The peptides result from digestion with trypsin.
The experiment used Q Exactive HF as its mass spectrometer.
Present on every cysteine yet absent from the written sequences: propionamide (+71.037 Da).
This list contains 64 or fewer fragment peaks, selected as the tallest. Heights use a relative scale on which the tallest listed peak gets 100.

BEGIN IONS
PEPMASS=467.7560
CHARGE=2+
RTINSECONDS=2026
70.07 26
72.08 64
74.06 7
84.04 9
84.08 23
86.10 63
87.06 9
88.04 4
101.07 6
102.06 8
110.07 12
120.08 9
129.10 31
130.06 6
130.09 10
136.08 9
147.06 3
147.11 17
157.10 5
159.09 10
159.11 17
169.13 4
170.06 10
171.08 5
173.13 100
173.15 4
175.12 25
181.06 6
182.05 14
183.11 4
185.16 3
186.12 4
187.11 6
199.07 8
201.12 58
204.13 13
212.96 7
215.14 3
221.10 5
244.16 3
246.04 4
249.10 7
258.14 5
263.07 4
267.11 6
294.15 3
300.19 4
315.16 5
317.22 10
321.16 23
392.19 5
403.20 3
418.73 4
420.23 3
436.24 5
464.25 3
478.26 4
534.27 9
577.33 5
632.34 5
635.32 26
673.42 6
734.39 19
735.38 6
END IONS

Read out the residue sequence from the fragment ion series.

Precursor at m/z 467.7560 and 2+, hence neutral mass 933.497 Da.

Take water plus a proton (19.018) as the start and read the y series from the C-terminus:
y1 147.11: +128.09 = K
y2 321.16: +174.05 = C(+71.04)
y3 420.23: +99.07 = V
y4 534.27: +114.04 = N
y5 635.32: +101.05 = T
y6 734.39: +99.07 = V
Step from the last y ion to MH+: 200.11 = a gap that fits L/I + S, or T + V (order open)

b fragments, read from the N-terminus, starting with one proton (1.007):
b2 201.12: +200.11 = a gap that fits L/I + S, or T + V (order open)
b3 300.19: +99.07 = V

Together the steps give [200.11]VTNVCK, with each open stretch written as its mass.

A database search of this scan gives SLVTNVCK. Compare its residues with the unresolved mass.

- SL: calculated 200.116, observed 200.11
The peptide's calculated mass is 933.495 Da.

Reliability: 99%
Peak annotations: immonium V 72.08 | immonium T 74.06 | immonium K-NH3 84.08 | immonium L/I 86.10 | immonium N 87.06 | y1-H2O 129.10 | y1-NH3 130.09 | y1 147.11 | a2 173.13 | b2-H2O 183.11 | b2 201.12 | b3 300.19 | VTN internal 315.16 | y2 321.16 | y3-NH3 403.20 | y3 420.23 | y4 534.27 | y5 635.32 | y6 734.39